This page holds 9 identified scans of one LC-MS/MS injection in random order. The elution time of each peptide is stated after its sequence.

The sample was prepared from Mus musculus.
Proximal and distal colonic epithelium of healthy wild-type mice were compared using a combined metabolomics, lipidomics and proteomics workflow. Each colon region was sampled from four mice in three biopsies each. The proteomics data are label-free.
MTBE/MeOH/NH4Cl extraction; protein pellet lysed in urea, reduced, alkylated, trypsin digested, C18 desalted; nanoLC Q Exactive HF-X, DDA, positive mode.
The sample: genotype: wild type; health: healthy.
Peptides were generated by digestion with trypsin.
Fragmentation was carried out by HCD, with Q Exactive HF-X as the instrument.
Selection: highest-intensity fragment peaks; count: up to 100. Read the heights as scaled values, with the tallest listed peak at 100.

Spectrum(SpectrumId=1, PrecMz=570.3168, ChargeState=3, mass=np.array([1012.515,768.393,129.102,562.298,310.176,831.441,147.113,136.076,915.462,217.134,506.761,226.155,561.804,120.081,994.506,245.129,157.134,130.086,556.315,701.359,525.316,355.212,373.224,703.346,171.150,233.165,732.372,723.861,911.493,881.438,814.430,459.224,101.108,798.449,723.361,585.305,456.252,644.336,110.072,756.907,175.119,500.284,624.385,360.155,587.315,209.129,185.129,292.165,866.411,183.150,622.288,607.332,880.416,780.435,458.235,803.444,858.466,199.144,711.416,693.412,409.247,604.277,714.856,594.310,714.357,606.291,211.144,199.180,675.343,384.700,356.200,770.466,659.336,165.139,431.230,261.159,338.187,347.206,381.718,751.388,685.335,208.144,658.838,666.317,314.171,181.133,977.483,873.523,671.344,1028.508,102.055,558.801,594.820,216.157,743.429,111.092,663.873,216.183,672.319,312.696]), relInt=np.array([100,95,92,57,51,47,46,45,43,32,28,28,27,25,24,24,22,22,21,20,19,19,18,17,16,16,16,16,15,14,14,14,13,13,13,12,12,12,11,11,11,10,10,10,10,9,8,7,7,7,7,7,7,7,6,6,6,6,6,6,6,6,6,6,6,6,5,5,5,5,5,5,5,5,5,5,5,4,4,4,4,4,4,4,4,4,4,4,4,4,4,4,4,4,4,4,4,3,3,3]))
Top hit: RIPSAVSSPLNSPLDR, 0.99
Peaks accounted for:
m/z 175.119: y1
m/z 500.284: y4
m/z 587.315: y5
m/z 701.359: y6
m/z 911.493: y8
m/z 456.252: y8++
m/z 525.316: b5
m/z 624.385: b6
m/z 312.696: b6++
m/z 711.416: b7
m/z 798.449: b8
m/z 693.412: b7-H2O
m/z 347.206: b7-H2O++
m/z 780.435: b8-H2O
Probable second peptide in the scan: KPFPDFVYK (2+), giving y1 147.113, b2 226.155, y2 310.176, b3 373.224, y3 409.247, y4 556.315, b5 585.305, y5 671.344, b6 732.372, y6 768.393, b7 831.441, y7 915.462, b8 994.506, y8 1012.515
RT (min): 68.9

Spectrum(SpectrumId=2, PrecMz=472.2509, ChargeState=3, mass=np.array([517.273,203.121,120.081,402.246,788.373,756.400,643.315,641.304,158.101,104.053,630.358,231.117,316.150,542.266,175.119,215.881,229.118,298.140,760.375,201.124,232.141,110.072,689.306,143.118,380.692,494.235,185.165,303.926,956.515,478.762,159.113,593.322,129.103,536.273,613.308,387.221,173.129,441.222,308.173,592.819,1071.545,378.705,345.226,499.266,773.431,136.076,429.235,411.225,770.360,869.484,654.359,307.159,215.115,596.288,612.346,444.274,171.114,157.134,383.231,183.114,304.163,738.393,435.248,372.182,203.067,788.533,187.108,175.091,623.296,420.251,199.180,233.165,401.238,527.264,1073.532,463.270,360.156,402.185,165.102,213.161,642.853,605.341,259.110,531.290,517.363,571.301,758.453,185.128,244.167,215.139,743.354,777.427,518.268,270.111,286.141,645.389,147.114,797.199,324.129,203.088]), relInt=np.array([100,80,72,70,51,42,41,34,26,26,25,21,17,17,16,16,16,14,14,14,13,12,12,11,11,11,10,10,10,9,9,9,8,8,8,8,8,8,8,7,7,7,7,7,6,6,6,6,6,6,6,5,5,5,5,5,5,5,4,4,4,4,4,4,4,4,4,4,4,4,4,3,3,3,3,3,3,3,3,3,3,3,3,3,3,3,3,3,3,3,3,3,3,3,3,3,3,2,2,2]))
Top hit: MVLDSILTTHER, 0.99
Peaks accounted for:
m/z 175.119: y1
m/z 304.163: y2
m/z 441.222: y3
m/z 542.266: y4
m/z 643.315: y5
m/z 756.400: y6
m/z 378.705: y6++
m/z 869.484: y7
m/z 435.248: y7++
m/z 956.515: y8
m/z 478.762: y8++
m/z 1071.545: y9
m/z 536.273: y9++
m/z 592.819: y10++
m/z 231.117: b2
m/z 738.393: y6-H2O
m/z 527.264: y9-H2O++
m/z 203.121: a2
m/z 298.140: int(LDS-H2O)
m/z 316.150: int(LDS)
m/z 429.235: int(LDSI)
m/z 104.053: imm M
m/z 110.072: imm H
m/z 593.322: y10++ isotope
Probable second peptide in the scan: VAHGEFFIDGLGR (3+), giving b2 171.114, y2 232.141, b3 308.173, y3 345.226, y4 402.246, b5 494.235, y5 517.273, y6 630.358, b6 641.304, y7 777.427, b7 788.373
RT (min): 79.7

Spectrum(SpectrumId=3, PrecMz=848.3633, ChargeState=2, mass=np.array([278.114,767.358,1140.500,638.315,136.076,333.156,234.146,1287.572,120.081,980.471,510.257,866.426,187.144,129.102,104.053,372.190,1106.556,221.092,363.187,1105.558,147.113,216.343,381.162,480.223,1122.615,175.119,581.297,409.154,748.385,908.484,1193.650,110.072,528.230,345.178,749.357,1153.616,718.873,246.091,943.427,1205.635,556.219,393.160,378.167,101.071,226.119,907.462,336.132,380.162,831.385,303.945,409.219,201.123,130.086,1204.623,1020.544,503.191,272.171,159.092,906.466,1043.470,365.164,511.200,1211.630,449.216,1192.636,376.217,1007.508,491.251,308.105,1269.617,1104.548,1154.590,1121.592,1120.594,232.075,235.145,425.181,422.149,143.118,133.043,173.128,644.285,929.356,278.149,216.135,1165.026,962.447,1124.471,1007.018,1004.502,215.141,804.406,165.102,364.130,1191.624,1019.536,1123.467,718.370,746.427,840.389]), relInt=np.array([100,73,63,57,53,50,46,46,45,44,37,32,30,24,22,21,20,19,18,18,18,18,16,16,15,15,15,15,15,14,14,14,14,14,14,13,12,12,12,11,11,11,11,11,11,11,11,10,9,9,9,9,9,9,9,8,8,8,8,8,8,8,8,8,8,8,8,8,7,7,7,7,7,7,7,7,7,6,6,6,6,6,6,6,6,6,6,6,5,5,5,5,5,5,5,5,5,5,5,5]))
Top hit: YGGMFC[Carbamidomethyl]NVEGAFESK, 0.99
Peaks accounted for:
m/z 147.113: y1
m/z 234.146: y2
m/z 363.187: y3
m/z 510.257: y4
m/z 581.297: y5
m/z 638.315: y6
m/z 767.358: y7
m/z 866.426: y8
m/z 980.471: y9
m/z 1140.500: y10
m/z 1287.572: y11
m/z 644.285: y11++
m/z 221.092: b2
m/z 278.114: b3
m/z 409.154: b4
m/z 556.219: b5
m/z 129.102: y1-H2O
m/z 130.086: y1-NH3
m/z 216.135: y2-H2O
m/z 345.178: y3-H2O
m/z 1123.467: y10-NH3
m/z 381.162: a4
m/z 528.230: a5
m/z 246.091: int(GGM)
m/z 308.105: int(FC[Carbamidomethyl])
m/z 393.160: int(GGMF)
m/z 422.149: int(FC[Carbamidomethyl]N)
m/z 503.191: int(C[Carbamidomethyl]NVE)
m/z 104.053: imm M
m/z 120.081: imm F
m/z 133.043: imm C(cam)
m/z 136.076: imm Y
m/z 1124.471: y10-NH3 isotope
RT (min): 88.9

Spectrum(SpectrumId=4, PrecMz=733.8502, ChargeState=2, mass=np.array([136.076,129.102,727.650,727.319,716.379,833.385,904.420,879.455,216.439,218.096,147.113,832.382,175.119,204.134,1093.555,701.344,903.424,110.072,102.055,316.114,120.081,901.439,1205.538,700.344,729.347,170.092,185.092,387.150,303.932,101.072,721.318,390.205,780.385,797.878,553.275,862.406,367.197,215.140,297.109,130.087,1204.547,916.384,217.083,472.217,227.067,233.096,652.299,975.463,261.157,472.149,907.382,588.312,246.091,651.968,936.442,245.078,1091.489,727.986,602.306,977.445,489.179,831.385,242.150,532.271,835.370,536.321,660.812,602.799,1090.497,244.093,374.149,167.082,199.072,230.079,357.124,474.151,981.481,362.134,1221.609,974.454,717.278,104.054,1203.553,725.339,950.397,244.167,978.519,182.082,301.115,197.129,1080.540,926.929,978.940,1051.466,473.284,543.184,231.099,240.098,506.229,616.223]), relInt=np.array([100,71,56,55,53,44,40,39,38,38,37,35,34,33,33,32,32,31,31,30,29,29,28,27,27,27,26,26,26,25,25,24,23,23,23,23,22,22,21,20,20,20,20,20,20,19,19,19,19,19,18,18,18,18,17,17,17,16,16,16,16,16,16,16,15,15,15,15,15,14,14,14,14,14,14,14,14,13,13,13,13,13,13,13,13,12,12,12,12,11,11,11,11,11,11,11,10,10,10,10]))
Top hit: NMQDVVEDFKNK, 0.99
Peaks accounted for:
m/z 147.113: y1
m/z 261.157: y2
m/z 536.321: y4
m/z 780.385: y6
m/z 879.455: y7
m/z 978.519: y8
m/z 1093.555: y9
m/z 1221.609: y10
m/z 246.091: b2
m/z 374.149: b3
m/z 489.179: b4
m/z 129.102: y1-H2O
m/z 130.087: y1-NH3
m/z 602.306: y10-H2O++
m/z 602.799: y10-NH3++
m/z 357.124: b3-NH3
m/z 472.149: b4-NH3
m/z 218.096: a2
m/z 725.339: precursor-NH3++
m/z 101.072: imm Q
m/z 102.055: imm E
m/z 104.054: imm M
m/z 120.081: imm F
RT (min): 68.5

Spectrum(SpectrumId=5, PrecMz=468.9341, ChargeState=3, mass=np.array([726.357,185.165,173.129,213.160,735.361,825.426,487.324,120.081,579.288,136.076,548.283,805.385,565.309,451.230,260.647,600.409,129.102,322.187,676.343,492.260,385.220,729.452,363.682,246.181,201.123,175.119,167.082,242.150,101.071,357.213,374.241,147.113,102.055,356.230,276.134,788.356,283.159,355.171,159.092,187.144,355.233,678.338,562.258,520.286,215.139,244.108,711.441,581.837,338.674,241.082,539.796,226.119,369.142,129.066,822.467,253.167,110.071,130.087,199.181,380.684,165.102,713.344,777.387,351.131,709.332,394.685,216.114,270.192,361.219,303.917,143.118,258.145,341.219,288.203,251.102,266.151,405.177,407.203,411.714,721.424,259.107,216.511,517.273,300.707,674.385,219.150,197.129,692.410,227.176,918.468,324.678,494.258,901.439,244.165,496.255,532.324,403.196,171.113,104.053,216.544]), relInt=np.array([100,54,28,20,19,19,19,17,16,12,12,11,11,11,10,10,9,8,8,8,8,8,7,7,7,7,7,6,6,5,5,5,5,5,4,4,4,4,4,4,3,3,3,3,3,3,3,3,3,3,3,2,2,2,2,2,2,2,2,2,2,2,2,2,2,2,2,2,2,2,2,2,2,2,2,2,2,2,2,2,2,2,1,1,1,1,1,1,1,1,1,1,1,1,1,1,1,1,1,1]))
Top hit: LRDYQELLQVK, 0.99
Peaks accounted for:
m/z 147.113: y1
m/z 246.181: y2
m/z 374.241: y3
m/z 487.324: y4
m/z 244.165: y4++
m/z 600.409: y5
m/z 300.707: y5++
m/z 729.452: y6
m/z 270.192: b2
m/z 385.220: b3
m/z 548.283: b4
m/z 676.343: b5
m/z 338.674: b5++
m/z 805.385: b6
m/z 403.196: b6++
m/z 918.468: b7
m/z 129.102: y1-H2O
m/z 130.087: y1-NH3
m/z 356.230: y3-H2O
m/z 357.213: y3-NH3
m/z 711.441: y6-H2O
m/z 253.167: b2-NH3
m/z 788.356: b6-NH3
m/z 394.685: b6-NH3++
m/z 901.439: b7-NH3
m/z 520.286: a4
m/z 777.387: a6
m/z 341.219: int(LQV)
m/z 355.233: int(LLQ)
m/z 101.071: imm Q
m/z 102.055: imm E
m/z 136.076: imm Y
Probable second peptide in the scan: SLGWMVSR (2+), giving y1 175.119, b2 201.123, b3 258.145, y3 361.219, y4 492.260, y5 678.338, y6 735.361
RT (min): 71.5

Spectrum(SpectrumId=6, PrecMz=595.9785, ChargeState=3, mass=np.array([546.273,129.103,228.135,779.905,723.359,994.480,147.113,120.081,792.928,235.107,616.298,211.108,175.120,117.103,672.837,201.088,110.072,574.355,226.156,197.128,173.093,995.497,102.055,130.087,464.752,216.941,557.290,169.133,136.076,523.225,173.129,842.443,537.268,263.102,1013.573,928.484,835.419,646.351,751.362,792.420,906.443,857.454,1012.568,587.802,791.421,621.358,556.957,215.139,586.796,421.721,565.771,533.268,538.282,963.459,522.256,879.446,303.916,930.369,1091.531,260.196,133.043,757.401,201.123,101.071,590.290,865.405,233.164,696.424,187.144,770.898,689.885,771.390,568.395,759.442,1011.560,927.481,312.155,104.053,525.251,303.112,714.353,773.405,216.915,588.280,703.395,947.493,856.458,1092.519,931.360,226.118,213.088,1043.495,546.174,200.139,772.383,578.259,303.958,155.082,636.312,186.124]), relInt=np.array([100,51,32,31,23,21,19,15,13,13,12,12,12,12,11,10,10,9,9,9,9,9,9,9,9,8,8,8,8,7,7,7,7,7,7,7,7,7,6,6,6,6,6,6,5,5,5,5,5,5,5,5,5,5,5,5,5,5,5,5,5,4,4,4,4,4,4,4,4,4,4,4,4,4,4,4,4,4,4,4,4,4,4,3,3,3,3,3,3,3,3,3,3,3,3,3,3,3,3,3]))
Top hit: VQITLTSHDC[Carbamidomethyl]GGLTKR, 0.90
Peaks accounted for:
m/z 175.120: y1
m/z 791.421: y7
m/z 906.443: y8
m/z 1043.495: y9
m/z 522.256: y9++
m/z 565.771: y10++
m/z 616.298: y11++
m/z 672.837: y12++
m/z 723.359: y13++
m/z 779.905: y14++
m/z 228.135: b2
m/z 773.405: y7-H2O
m/z 714.353: y13-H2O++
m/z 770.898: y14-H2O++
m/z 771.390: y14-NH3++
m/z 835.419: y15-NH3++
m/z 211.108: b2-NH3
m/z 200.139: a2
m/z 101.071: imm Q
m/z 110.072: imm H
m/z 133.043: imm C(cam)
RT (min): 51.9

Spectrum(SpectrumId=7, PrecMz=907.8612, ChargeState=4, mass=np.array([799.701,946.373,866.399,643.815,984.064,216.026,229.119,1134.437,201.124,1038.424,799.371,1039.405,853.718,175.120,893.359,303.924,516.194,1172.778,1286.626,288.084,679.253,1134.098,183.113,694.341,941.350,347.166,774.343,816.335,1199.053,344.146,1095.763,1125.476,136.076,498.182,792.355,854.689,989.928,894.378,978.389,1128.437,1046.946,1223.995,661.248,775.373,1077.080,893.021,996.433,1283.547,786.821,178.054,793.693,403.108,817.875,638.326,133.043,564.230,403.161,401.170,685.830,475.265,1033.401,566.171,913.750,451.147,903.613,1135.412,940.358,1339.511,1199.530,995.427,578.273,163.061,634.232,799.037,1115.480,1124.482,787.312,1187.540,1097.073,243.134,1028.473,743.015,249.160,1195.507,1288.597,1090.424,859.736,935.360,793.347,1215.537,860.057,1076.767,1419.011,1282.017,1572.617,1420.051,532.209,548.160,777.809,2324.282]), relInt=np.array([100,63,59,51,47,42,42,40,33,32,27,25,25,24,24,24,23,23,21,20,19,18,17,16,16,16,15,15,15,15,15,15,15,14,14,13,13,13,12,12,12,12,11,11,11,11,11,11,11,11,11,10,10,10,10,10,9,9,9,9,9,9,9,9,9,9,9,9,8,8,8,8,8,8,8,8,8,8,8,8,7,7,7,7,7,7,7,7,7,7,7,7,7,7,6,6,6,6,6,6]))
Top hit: LDDGDYLC[Carbamidomethyl]DDGC[Carbamidomethyl]HNSC[Carbamidomethyl]PSC[Carbamidomethyl]TPGQTQHYKGDR, 0.99
Peaks accounted for:
m/z 175.120: y1
m/z 347.166: y3
m/z 475.265: y4
m/z 638.326: y5
m/z 775.373: y6
m/z 1286.626: y11
m/z 643.815: y11++
m/z 694.341: y12++
m/z 774.343: y13++
m/z 817.875: y14++
m/z 866.399: y15++
m/z 989.928: y17++
m/z 1046.946: y18++
m/z 1115.480: y19++
m/z 1195.507: y20++
m/z 1223.995: y21++
m/z 816.335: y21+++
m/z 854.689: y22+++
m/z 893.021: y23+++
m/z 946.373: y24+++
m/z 984.064: y25+++
m/z 1038.424: y26+++
m/z 1076.767: y27+++
m/z 1095.763: y28+++
m/z 1134.098: y29+++
m/z 229.119: b2
m/z 344.146: b3
m/z 401.170: b4
m/z 516.194: b5
m/z 679.253: b6
m/z 792.355: b7
m/z 685.830: y12-NH3++
m/z 498.182: b5-H2O
m/z 661.248: b6-H2O
m/z 1419.011: b25-NH3++
m/z 201.124: a2
m/z 903.613: precursor-NH3++++
m/z 288.084: int(DDG)
m/z 403.108: int(DDGD)
m/z 451.147: int(DGDY)
m/z 133.043: imm C(cam)
m/z 136.076: imm Y
m/z 893.359: y23+++ isotope
m/z 1134.437: y29+++ isotope
RT (min): 47.8

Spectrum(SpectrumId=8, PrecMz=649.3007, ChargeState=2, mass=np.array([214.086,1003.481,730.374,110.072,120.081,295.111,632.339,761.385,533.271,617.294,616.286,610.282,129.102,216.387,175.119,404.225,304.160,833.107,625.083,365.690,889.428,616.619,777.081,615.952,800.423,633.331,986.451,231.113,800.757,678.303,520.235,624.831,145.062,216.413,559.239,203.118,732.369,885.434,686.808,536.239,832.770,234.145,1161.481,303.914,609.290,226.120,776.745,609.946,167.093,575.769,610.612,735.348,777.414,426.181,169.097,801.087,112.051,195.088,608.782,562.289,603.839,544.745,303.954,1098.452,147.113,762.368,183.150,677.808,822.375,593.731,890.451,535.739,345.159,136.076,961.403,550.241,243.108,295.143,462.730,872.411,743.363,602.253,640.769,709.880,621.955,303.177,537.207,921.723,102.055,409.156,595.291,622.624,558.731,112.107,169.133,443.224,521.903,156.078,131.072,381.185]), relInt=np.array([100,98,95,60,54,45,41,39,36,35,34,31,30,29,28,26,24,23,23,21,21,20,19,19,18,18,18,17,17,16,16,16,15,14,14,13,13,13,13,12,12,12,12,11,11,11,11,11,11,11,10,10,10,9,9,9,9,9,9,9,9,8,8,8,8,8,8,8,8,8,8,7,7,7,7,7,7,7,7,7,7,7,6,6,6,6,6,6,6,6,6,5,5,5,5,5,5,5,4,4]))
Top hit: FM[Oxidation]NQEVETQR, 0.90
Peaks accounted for:
m/z 175.119: y1
m/z 303.177: y2
m/z 404.225: y3
m/z 533.271: y4
m/z 632.339: y5
m/z 761.385: y6
m/z 889.428: y7
m/z 1003.481: y8
m/z 575.769: y9++
m/z 295.111: b2
m/z 409.156: b3
m/z 537.207: b4
m/z 743.363: y6-H2O
m/z 872.411: y7-NH3
m/z 986.451: y8-NH3
m/z 231.113: b2-CH4SO
m/z 345.159: b3-CH4SO
m/z 617.294: precursor-CH4SO++
m/z 102.055: imm E
m/z 120.081: imm F
RT (min): 33.2

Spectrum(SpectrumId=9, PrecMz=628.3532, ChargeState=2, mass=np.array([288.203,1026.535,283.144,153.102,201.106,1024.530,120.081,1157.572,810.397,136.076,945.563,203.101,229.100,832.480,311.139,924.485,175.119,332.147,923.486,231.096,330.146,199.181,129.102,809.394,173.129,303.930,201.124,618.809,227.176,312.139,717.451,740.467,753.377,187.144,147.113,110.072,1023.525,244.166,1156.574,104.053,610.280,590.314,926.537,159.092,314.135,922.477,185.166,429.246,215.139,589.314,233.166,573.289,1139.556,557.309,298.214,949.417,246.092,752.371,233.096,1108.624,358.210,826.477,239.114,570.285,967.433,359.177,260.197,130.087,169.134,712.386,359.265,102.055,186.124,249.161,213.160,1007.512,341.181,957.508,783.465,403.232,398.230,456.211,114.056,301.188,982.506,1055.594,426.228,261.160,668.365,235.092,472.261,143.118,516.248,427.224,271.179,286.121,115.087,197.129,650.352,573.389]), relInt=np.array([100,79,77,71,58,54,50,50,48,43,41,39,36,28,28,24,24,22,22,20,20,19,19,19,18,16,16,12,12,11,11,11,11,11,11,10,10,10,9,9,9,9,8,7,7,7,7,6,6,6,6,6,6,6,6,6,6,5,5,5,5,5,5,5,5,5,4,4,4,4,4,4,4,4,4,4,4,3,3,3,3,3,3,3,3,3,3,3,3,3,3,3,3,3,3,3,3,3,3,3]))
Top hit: FYLDGSTLVLK, 0.99
Peaks accounted for:
m/z 147.113: y1
m/z 260.197: y2
m/z 359.265: y3
m/z 717.451: y7
m/z 832.480: y8
m/z 945.563: y9
m/z 1108.624: y10
m/z 311.139: b2
m/z 129.102: y1-H2O
m/z 130.087: y1-NH3
m/z 283.144: a2
m/z 120.081: imm F
m/z 136.076: imm Y
RT (min): 93.3